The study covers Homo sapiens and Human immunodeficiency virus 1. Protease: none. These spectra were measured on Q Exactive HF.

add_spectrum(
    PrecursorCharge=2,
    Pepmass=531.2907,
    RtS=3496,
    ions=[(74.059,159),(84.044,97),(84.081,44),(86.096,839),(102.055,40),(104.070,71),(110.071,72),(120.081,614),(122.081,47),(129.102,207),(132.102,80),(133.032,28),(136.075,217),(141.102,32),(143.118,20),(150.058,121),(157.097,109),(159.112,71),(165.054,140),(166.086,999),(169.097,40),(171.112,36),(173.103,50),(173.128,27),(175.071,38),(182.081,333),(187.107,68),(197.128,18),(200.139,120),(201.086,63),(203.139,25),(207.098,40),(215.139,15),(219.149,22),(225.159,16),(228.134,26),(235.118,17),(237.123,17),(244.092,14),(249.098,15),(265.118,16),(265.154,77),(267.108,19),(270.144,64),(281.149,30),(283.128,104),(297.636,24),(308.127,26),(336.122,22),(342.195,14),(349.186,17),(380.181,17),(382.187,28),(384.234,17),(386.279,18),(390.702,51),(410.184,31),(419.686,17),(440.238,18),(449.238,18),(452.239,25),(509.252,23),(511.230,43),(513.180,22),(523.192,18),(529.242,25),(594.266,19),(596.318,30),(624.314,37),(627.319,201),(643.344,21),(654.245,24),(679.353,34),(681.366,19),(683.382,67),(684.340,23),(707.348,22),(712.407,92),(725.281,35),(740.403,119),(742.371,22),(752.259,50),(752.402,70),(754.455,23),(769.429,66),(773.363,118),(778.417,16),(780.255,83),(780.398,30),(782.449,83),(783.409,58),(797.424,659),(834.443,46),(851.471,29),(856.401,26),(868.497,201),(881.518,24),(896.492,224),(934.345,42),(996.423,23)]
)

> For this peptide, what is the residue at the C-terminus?
Phenylalanine, symbol F.

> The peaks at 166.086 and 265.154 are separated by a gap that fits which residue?
The gap comes to 99.068. The residue that fits is valine (V), residue mass 99.068.

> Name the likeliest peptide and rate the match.
NIRNEIGVF
Reliability: 99%

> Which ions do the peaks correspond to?
84.044: imm. E-H2O, 86.096: imm. L/I, 102.055: imm. E, 120.081: imm. F, 129.102: internal GV-CO, 143.118: internal IG-CO, 157.097: internal GV, 166.086: y1, 171.112: internal IG, 200.139: a2, 228.134: b2, 244.092: internal NE, 265.154: y2, 384.234: b3, 390.702: b7-NH3^2+, 440.238: b8-NH3^2+, 627.319: b5, 712.407: a6, 740.403: b6, 769.429: a7, 780.398: b7-NH3, 797.424: b7, 834.443: y7, 868.497: a8, 896.492: b8

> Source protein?
Erythroid differentiation-related factor 1 (EDRF1, Q3B7T1, Homo sapiens), residues 842 to 850.

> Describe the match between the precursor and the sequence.
The calculated m/z is 531.2905, so the error is +0.3 ppm.

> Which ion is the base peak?
Ion y1 is the peak at m/z 166.086: the last residue (F), charge 1+.